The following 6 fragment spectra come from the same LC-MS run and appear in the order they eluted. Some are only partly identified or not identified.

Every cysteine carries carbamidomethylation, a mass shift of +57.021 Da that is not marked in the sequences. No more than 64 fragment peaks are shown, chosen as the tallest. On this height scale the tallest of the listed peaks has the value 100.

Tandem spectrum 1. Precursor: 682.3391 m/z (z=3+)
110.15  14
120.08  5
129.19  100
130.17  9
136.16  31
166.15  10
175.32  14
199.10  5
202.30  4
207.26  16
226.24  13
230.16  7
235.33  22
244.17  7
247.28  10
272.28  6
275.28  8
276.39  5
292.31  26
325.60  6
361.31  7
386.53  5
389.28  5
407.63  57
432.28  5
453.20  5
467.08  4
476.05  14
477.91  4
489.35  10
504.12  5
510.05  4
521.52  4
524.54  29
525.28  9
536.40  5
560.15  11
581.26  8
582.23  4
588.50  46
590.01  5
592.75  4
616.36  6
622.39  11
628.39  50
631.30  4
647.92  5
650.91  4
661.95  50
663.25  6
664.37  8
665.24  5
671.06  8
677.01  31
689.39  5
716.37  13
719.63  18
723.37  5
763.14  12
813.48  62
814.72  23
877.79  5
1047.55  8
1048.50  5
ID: YKDNSDFGAPHPQVQSVR
Probability correct: 99%
Close rivals: none
PTMs: none; Chemical formula: C89H133N27O29
Fragment matches:
110.15  14 imm H
120.08  5 imm F
129.19  100 unassigned
130.17  9 unassigned
136.16  31 imm Y
166.15  10 unassigned
175.32  14 y1
199.10  5 unassigned
202.30  4 unassigned
207.26  16 unassigned
226.24  13 unassigned
230.16  7 unassigned
235.33  22 unassigned
244.17  7 unassigned
247.28  10 unassigned
272.28  6 unassigned
275.28  8 b2-NH3
276.39  5 unassigned
292.31  26 b2
325.60  6 unassigned
361.31  7 y3
386.53  5 unassigned
389.28  5 b3-H2O
407.63  57 y7^2
432.28  5 unassigned
453.20  5 unassigned
467.08  4 unassigned
476.05  14 y8^2
477.91  4 unassigned
489.35  10 y4
504.12  5 unassigned
510.05  4 unassigned
521.52  4 b4
524.54  29 y9^2
525.28  9 unassigned
536.40  5 unassigned
560.15  11 y10^2
581.26  8 unassigned
582.23  4 unassigned
588.50  46 y5
590.01  5 unassigned
592.75  4 unassigned
616.36  6 unassigned
622.39  11 unassigned
628.39  50 y17^3
631.30  4 unassigned
647.92  5 unassigned
650.91  4 unassigned
661.95  50 y12^2
663.25  6 unassigned
664.37  8 unassigned
665.24  5 unassigned
671.06  8 unassigned
677.01  31 unassigned
689.39  5 unassigned
716.37  13 y6
719.63  18 y13^2
723.37  5 b6
763.14  12 y14^2
813.48  62 y7
814.72  23 unassigned
877.79  5 unassigned
1047.55  8 y9
1048.50  5 y9 isotope

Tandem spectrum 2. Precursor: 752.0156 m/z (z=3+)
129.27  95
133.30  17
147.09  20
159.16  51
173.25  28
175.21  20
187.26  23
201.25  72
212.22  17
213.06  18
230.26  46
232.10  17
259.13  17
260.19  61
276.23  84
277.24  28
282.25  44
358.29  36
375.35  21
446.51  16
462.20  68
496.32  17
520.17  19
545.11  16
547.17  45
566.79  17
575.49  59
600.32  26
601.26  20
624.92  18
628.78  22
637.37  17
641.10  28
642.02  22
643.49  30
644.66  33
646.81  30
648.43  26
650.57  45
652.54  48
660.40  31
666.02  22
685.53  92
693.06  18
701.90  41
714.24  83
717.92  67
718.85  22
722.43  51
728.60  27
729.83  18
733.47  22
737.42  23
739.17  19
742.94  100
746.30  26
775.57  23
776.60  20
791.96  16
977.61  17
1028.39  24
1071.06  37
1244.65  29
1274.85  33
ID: ISVCDEDKFGHNEFIGETR via the M+1 peak
Probability correct: 90%
Close rivals: none
PTMs: only the fixed ones; Chemical formula: C96H145N27O34S
Fragment matches:
129.27  95 unassigned
133.30  17 unassigned
147.09  20 unassigned
159.16  51 unassigned
173.25  28 a2
175.21  20 y1
187.26  23 unassigned
201.25  72 b2
212.22  17 unassigned
213.06  18 unassigned
230.26  46 unassigned
232.10  17 unassigned
259.13  17 y2-NH3
260.19  61 unassigned
276.23  84 y2
277.24  28 unassigned
282.25  44 b3-H2O
358.29  36 unassigned
375.35  21 unassigned
446.51  16 unassigned
462.20  68 y4
496.32  17 unassigned
520.17  19 unassigned
545.11  16 unassigned
547.17  45 unassigned
566.79  17 unassigned
575.49  59 y5
600.32  26 unassigned
601.26  20 unassigned
624.92  18 unassigned
628.78  22 unassigned
637.37  17 unassigned
641.10  28 unassigned
642.02  22 unassigned
643.49  30 unassigned
644.66  33 unassigned
646.81  30 unassigned
648.43  26 unassigned
650.57  45 unassigned
652.54  48 unassigned
660.40  31 b17^3
666.02  22 unassigned
685.53  92 unassigned
693.06  18 b12-H2O^2
701.90  41 b12^2
714.24  83 y18^3
717.92  67 y12^2
718.85  22 unassigned
722.43  51 y6
728.60  27 unassigned
729.83  18 unassigned
733.47  22 unassigned
737.42  23 unassigned
739.17  19 unassigned
742.94  100 unassigned
746.30  26 unassigned
775.57  23 y13^2
776.60  20 unassigned
791.96  16 unassigned
977.61  17 y16^2
1028.39  24 unassigned
1071.06  37 unassigned
1244.65  29 unassigned
1274.85  33 unassigned

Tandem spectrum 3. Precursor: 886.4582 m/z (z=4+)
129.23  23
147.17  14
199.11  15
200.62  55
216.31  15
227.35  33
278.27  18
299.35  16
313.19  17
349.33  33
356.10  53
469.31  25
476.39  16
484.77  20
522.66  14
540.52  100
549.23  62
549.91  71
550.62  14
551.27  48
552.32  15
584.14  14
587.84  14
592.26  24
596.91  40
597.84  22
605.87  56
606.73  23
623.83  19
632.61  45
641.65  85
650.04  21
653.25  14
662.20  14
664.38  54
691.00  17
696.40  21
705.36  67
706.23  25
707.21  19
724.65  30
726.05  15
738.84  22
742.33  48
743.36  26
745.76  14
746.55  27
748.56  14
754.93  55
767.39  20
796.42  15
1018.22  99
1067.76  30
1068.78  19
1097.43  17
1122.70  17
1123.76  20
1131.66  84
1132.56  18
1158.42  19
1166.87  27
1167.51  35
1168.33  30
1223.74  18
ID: QSKPVTTPEEIAQVATISAN(deam)GDKDIGNIISDAMK
Probability correct: 95%
Close rivals: none
PTMs: deamidation on N20; Chemical formula: C150H252N40O56S
Fragment matches:
129.23  23 y1-H2O
147.17  14 y1
199.11  15 b2-NH3
200.62  55 unassigned
216.31  15 b2
227.35  33 unassigned
278.27  18 y2
299.35  16 unassigned
313.19  17 unassigned
349.33  33 y3
356.10  53 unassigned
469.31  25 unassigned
476.39  16 unassigned
484.77  20 b9^2
522.66  14 unassigned
540.52  100 b5
549.23  62 b10^2
549.91  71 unassigned
550.62  14 unassigned
551.27  48 y5
552.32  15 y5 isotope
584.14  14 y17^3
587.84  14 unassigned
592.26  24 unassigned
596.91  40 unassigned
597.84  22 unassigned
605.87  56 b11^2
606.73  23 unassigned
623.83  19 unassigned
632.61  45 unassigned
641.65  85 b12^2 or b6
650.04  21 unassigned
653.25  14 unassigned
662.20  14 unassigned
664.38  54 y6
691.00  17 unassigned
696.40  21 unassigned
705.36  67 b13^2
706.23  25 unassigned
707.21  19 unassigned
724.65  30 unassigned
726.05  15 unassigned
738.84  22 unassigned
742.33  48 b7
743.36  26 b7 isotope
745.76  14 unassigned
746.55  27 unassigned
748.56  14 unassigned
754.93  55 y22^3 or b14^2
767.39  20 unassigned
796.42  15 y15^2
1018.22  99 y20^2
1067.76  30 y21^2
1068.78  19 unassigned
1097.43  17 unassigned
1122.70  17 unassigned
1123.76  20 unassigned
1131.66  84 y22^2
1132.56  18 unassigned
1158.42  19 unassigned
1166.87  27 unassigned
1167.51  35 y23^2
1168.33  30 unassigned
1223.74  18 y24^2

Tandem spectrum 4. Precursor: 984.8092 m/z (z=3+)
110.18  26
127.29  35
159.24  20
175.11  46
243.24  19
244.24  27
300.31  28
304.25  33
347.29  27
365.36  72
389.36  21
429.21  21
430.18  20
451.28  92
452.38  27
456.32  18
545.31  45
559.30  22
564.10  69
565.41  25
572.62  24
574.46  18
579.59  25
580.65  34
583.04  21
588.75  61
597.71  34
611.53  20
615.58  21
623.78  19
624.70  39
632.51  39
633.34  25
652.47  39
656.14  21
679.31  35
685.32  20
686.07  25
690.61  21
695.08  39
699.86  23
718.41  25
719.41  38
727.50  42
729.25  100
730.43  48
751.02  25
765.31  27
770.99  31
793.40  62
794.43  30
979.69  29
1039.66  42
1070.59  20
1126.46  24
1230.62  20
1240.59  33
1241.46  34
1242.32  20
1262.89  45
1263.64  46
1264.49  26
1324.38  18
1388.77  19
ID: QVHPDTGISSK(carb)AMGIM(ox)NSFVNDIFER
Probability correct: 55%
Close rivals: QVHPDTGISSK(carb)AM(ox)GIMNSFVNDIFER (confidence 30%)
Fragment matches for the first candidate:
110.18  26 imm H
127.29  35 unassigned
159.24  20 unassigned
175.11  46 y1
243.24  19 unassigned
244.24  27 unassigned
300.31  28 unassigned
304.25  33 y2
347.29  27 b3-H2O
365.36  72 b3
389.36  21 unassigned
429.21  21 unassigned
430.18  20 unassigned
451.28  92 y3
452.38  27 y3 isotope
456.32  18 unassigned
545.31  45 unassigned
559.30  22 b5-H2O
564.10  69 unassigned
565.41  25 unassigned
572.62  24 unassigned
574.46  18 unassigned
579.59  25 unassigned
580.65  34 unassigned
583.04  21 unassigned
588.75  61 unassigned
597.71  34 unassigned
611.53  20 unassigned
615.58  21 unassigned
623.78  19 unassigned
624.70  39 unassigned
632.51  39 unassigned
633.34  25 unassigned
652.47  39 unassigned
656.14  21 unassigned
679.31  35 y5
685.32  20 unassigned
686.07  25 unassigned
690.61  21 unassigned
695.08  39 unassigned
699.86  23 unassigned
718.41  25 unassigned
719.41  38 unassigned
727.50  42 unassigned
729.25  100 unassigned
730.43  48 unassigned
751.02  25 y12^2
765.31  27 unassigned
770.99  31 unassigned
793.40  62 y6
794.43  30 y6 isotope
979.69  29 unassigned
1039.66  42 y8
1070.59  20 unassigned
1126.46  24 y9
1230.62  20 unassigned
1240.59  33 y10
1241.46  34 unassigned
1242.32  20 unassigned
1262.89  45 unassigned
1263.64  46 unassigned
1264.49  26 unassigned
1324.38  18 unassigned
1388.77  19 unassigned

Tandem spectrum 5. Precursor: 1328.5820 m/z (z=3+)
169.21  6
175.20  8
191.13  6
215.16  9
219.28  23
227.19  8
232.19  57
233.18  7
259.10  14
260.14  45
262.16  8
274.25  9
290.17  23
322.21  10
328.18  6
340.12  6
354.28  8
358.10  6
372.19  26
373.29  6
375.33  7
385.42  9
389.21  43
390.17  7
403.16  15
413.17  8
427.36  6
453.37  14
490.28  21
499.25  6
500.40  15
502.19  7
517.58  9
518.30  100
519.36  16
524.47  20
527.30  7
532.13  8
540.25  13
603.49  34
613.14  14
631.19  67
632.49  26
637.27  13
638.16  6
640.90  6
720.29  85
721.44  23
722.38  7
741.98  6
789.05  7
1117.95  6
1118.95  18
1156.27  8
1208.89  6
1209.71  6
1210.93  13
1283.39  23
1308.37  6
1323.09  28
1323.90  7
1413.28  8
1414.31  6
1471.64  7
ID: CVEELPEWNFDGSSTFQSEGSNSDM(ox)YLHPVAMFR via the M+1 peak
Probability correct: 35%
Close rivals: CVEELPEWNFDGSSTFQSEGSN(deam)SDM(ox)YLHPVAMFR (confidence 30%); CVEELPEWNFDGSSTFQ(deam)SEGSNSDM(ox)YLHPVAMFR (confidence 15%)
Fragment matches for the first candidate:
169.21  6 unassigned
175.20  8 y1
191.13  6 unassigned
215.16  9 unassigned
219.28  23 unassigned
227.19  8 y3^2
232.19  57 a2
233.18  7 unassigned
259.10  14 unassigned
260.14  45 b2
262.16  8 unassigned
274.25  9 unassigned
290.17  23 unassigned
322.21  10 y2
328.18  6 unassigned
340.12  6 unassigned
354.28  8 unassigned
358.10  6 unassigned
372.19  26 unassigned
373.29  6 unassigned
375.33  7 unassigned
385.42  9 unassigned
389.21  43 b3
390.17  7 b3 isotope
403.16  15 unassigned
413.17  8 unassigned
427.36  6 unassigned
453.37  14 y3
490.28  21 a4
499.25  6 unassigned
500.40  15 unassigned
502.19  7 unassigned
517.58  9 unassigned
518.30  100 b4
519.36  16 b4 isotope
524.47  20 y4
527.30  7 unassigned
532.13  8 unassigned
540.25  13 unassigned
603.49  34 unassigned
613.14  14 unassigned
631.19  67 b5
632.49  26 unassigned
637.27  13 unassigned
638.16  6 unassigned
640.90  6 y10^2
720.29  85 y6
721.44  23 y6 isotope
722.38  7 unassigned
741.98  6 y12^2
789.05  7 unassigned
1117.95  6 unassigned
1118.95  18 unassigned
1156.27  8 y30^3
1208.89  6 unassigned
1209.71  6 unassigned
1210.93  13 y21^2
1283.39  23 unassigned
1308.37  6 unassigned
1323.09  28 unassigned
1323.90  7 unassigned
1413.28  8 unassigned
1414.31  6 unassigned
1471.64  7 unassigned

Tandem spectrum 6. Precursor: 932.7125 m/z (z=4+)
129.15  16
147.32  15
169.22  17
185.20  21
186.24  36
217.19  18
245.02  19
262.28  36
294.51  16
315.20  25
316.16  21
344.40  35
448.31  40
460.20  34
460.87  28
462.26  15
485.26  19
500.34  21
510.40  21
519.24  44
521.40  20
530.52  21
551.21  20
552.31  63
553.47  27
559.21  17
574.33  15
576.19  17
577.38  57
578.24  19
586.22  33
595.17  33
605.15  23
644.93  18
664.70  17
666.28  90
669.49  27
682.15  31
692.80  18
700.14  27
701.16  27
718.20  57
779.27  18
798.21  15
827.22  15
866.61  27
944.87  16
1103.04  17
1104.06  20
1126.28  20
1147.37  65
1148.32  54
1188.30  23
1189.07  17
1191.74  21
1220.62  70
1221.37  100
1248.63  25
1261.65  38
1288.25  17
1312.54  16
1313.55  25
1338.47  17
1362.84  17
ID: KIGYNPATVPFVPISGWHGDNMLEPSPNMPWFK via the M+1 peak
Probability correct: 80%
Close rivals: KIGYNPATVPFVPISGWHGDN(deam)MLEPSPNMPWFK (confidence 5%)
Fragment matches for the first candidate:
129.15  16 y1-H2O
147.32  15 unassigned
169.22  17 unassigned
185.20  21 unassigned
186.24  36 unassigned
217.19  18 unassigned
245.02  19 unassigned
262.28  36 unassigned
294.51  16 unassigned
315.20  25 unassigned
316.16  21 unassigned
344.40  35 unassigned
448.31  40 unassigned
460.20  34 y7^2
460.87  28 unassigned
462.26  15 b4
485.26  19 unassigned
500.34  21 unassigned
510.40  21 unassigned
519.24  44 unassigned
521.40  20 b10^2
530.52  21 unassigned
551.21  20 unassigned
552.31  63 y9^2
553.47  27 unassigned
559.21  17 b5-NH3 or y4-H2O
574.33  15 unassigned
576.19  17 b5
577.38  57 y4
578.24  19 y4 isotope
586.22  33 unassigned
595.17  33 b11^2
605.15  23 unassigned
644.93  18 unassigned
664.70  17 unassigned
666.28  90 unassigned
669.49  27 unassigned
682.15  31 unassigned
692.80  18 b13^2
700.14  27 unassigned
701.16  27 unassigned
718.20  57 unassigned
779.27  18 unassigned
798.21  15 unassigned
827.22  15 unassigned
866.61  27 unassigned
944.87  16 unassigned
1103.04  17 unassigned
1104.06  20 unassigned
1126.28  20 b21^2
1147.37  65 unassigned
1148.32  54 unassigned
1188.30  23 unassigned
1189.07  17 unassigned
1191.74  21 b22^2
1220.62  70 y21^2
1221.37  100 unassigned
1248.63  25 unassigned
1261.65  38 unassigned
1288.25  17 unassigned
1312.54  16 b24^2
1313.55  25 unassigned
1338.47  17 unassigned
1362.84  17 unassigned

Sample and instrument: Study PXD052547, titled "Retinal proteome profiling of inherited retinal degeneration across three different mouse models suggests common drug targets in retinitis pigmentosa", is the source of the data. The analysed material came from Mus musculus. The study profiles the retinal proteome of three inherited retinal degeneration mouse models (rd10, RhoP23H/WT and Rpe65 knockout) against age- and sex-matched wild-type mice to find shared disease pathways and drug targets in retinitis pigmentosa. Cohorts were raised at two institutions and measured in three facilities with data-dependent or data-independent acquisition. The runs here are P23H heterozygous retinas from one data-dependent acquisition cohort. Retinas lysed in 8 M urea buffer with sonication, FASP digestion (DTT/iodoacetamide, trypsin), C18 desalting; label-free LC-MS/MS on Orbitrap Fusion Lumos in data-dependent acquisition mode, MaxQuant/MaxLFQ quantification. Sample conditions: material: retina; genotype: RhoP23H/WT heterozygous; health: retinitis pigmentosa model (autosomal dominant). Protein cleavage by trypsin. Acquisition details: instrument Orbitrap Fusion Lumos, fragmentation HCD. MS2 resolution: low (0.5 m/z tolerance).